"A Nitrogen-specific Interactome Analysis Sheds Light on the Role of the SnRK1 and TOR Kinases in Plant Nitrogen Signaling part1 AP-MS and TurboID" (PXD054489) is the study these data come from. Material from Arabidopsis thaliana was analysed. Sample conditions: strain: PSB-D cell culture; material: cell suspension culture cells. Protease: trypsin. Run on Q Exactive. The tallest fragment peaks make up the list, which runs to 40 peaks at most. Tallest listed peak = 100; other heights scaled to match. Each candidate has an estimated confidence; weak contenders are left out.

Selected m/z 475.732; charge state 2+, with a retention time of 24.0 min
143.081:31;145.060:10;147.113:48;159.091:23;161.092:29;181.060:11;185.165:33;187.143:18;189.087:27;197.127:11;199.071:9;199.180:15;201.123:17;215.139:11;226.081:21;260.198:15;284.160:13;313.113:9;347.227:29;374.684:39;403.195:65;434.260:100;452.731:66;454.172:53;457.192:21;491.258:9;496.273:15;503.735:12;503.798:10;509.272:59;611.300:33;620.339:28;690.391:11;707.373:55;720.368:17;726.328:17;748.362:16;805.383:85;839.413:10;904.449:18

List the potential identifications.
ENSWSSLK
Confidence in the match: confident, 99%
Other possibilities: n/a

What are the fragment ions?
ion	m/z
y4	434.260
y6	707.373
y1	147.113
y3	347.227
y5	620.339
immonium W	159.091
b2-H2O	226.081
y2	260.198
b3-H2O	313.113

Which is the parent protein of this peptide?
Protein-tyrosine-phosphatase MKP1 (MKP1, Q9C5S1), residues 450 to 457; number of other genes with the same peptide: 4.

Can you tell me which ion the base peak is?
m/z 434.260 is assigned as y4, that is, the last 4 residues (SSLK), charge 1+.